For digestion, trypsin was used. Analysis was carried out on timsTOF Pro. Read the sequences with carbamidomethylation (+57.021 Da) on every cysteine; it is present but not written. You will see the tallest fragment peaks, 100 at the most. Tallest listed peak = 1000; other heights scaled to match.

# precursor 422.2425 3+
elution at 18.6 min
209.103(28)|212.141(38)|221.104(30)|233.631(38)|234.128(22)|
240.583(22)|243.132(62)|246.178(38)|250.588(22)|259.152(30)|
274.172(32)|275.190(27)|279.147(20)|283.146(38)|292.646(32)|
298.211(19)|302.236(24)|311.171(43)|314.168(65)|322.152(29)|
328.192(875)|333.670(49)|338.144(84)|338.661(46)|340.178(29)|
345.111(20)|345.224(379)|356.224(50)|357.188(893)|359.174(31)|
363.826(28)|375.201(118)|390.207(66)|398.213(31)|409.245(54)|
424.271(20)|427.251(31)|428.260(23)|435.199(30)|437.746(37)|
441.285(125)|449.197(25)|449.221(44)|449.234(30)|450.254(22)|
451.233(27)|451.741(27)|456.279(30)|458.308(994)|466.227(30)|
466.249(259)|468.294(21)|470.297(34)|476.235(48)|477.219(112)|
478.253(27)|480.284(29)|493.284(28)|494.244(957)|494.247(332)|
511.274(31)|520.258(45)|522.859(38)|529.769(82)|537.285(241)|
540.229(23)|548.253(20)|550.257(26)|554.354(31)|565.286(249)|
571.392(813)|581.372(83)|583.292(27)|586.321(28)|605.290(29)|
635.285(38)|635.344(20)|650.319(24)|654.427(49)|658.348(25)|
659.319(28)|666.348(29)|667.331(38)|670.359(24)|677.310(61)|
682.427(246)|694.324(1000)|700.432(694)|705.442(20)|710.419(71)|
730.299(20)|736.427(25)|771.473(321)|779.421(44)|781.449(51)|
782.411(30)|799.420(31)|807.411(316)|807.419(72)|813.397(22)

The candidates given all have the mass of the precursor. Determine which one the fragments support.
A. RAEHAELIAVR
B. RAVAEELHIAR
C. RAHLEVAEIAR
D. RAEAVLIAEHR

A; RAEHAELIAVR.

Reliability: 99%
What each peak is: 694.324 is b6, 458.308 is y4, 357.188 is b3, 571.392 is y5, 700.432 is y6, 345.224 is y3, 494.247 is b4, 771.473 is y7, 807.411 is b7, 466.249 is a4, 565.286 is b5, 682.427 is y6-H2O, 537.285 is b10-NH3++, 441.285 is y4-NH3, 477.219 is b4-NH3, 338.144 is AEH internal, 314.168 is AEL internal, 243.132 is EL internal, 476.235 is b4-H2O, 338.661 is b6-H2O++, 779.421 is a7, 283.146 is b5++, 209.103 is HA internal, 451.233 is HAEL internal, 451.741 is b8-H2O++, 548.253 is b5-NH3, 298.211 is LIA internal